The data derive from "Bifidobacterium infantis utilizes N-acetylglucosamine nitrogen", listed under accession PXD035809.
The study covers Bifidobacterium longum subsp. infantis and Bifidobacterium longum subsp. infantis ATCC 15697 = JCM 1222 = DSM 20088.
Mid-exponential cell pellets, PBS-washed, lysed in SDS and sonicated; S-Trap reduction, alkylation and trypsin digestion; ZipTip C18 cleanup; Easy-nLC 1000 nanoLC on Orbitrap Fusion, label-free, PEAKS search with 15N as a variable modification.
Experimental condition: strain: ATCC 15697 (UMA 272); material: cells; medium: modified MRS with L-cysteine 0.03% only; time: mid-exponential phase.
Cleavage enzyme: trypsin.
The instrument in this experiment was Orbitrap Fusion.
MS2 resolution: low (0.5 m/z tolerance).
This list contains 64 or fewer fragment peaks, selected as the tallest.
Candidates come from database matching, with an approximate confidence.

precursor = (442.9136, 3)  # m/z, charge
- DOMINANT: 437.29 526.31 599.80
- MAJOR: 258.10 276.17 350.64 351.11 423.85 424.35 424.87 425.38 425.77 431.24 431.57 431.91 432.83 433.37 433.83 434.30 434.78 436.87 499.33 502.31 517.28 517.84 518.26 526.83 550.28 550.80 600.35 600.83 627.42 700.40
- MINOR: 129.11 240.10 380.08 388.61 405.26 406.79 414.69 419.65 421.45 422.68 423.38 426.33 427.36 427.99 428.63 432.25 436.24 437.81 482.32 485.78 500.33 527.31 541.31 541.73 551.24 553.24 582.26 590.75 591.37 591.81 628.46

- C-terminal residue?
  Lysine, symbol K.

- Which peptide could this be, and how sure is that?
  KVEAAKPTPEEK
ID confidence: secure

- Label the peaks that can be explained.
  y2 276.17; y3 405.26; y4 502.31; y6 700.40; y6^2 350.64; y7^2 414.69; y9^2 485.78; y10^2 550.28; y11^2 599.80; b5 499.33; b6 627.42; b10^2 526.31; y1-H2O 129.11; b5-NH3 482.32; b11^2 or y11-H2O^2 590.75; prec-H2O^3 437.29; b5 M+1 500.33; b6 M+1 628.46

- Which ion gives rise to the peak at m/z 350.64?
  m/z 350.64 is identified as y6^2, representing the last 6 residues (PTPEEK), charge 2+.

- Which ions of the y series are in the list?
  y2, y3, y4, y6, y7, y9, y10 and y11.

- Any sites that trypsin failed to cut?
  1 found, after K1.